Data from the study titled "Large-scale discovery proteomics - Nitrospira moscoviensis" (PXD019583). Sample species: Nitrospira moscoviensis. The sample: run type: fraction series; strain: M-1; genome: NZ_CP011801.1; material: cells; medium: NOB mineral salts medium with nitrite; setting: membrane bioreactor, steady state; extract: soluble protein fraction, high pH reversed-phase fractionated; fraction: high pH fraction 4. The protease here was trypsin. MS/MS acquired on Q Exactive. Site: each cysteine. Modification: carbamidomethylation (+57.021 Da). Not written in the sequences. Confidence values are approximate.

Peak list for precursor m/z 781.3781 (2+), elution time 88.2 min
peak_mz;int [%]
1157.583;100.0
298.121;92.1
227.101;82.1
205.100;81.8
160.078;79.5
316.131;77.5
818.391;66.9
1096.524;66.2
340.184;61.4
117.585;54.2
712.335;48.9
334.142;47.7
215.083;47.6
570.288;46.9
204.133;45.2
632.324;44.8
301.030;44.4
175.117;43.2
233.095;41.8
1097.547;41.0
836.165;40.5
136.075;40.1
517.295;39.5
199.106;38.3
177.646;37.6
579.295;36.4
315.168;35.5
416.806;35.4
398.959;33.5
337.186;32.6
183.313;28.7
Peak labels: 204.133 is y2 +GK | 517.295 is y5 +ALE | 632.324 is y6 +D | 1157.583 is y10 | 579.295 is y10++ | 233.095 is b2 +MT | 334.142 is b3 +T | 315.168 is y3-H2O | 570.288 is y10-H2O++ | 215.083 is b2-H2O | 316.131 is b3-H2O | 205.100 is a2 | 199.106 is PE-CO internal | 227.101 is PE internal | 340.184 is PEI internal
Rank 1: MTTAPEIWDALEGK (firm, 99%)
PTMs: none; Formula: C69H108N16O23S; Theoretical neutral mass: 1560.7494 Da; Error: -5.0 ppm; From protein: cysteine synthase (cysK, A0A0K2GDY0); Residues: 158-171; Residues the ladder does not order: M1-T2, P5-W8, A10-E12, G13-K14